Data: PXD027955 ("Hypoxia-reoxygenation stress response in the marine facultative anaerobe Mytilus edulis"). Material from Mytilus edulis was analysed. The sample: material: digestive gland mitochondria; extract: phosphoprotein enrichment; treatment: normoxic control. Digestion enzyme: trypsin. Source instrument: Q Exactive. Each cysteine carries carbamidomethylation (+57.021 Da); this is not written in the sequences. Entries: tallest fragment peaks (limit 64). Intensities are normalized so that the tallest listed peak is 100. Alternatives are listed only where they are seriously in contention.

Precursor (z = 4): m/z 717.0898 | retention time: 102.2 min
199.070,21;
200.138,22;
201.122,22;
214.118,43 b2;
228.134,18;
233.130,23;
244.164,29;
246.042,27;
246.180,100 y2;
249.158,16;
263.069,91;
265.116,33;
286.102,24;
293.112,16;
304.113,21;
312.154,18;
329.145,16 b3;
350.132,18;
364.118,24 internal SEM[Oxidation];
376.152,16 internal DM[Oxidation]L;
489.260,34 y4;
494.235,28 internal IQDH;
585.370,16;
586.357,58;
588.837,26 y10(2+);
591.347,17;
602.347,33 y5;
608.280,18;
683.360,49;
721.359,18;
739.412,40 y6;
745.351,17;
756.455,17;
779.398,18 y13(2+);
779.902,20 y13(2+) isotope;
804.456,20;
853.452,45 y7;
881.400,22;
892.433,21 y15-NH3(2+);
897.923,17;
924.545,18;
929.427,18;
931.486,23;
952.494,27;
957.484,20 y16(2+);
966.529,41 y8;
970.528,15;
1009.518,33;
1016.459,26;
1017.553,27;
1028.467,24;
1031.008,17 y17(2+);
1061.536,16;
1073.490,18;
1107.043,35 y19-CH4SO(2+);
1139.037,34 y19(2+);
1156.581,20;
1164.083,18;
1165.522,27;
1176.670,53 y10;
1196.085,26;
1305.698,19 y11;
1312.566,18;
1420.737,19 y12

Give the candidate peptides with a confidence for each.
#1 NVDM[Oxidation]LSEM[Oxidation]IQDHDEPILNHLQDVK (99%)

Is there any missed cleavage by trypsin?
There are none.

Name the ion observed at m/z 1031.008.
Ion y17(2+) is the peak at m/z 1031.008: the last 17 residues (MIQDHDEPILNHLQDVK), charge 2+.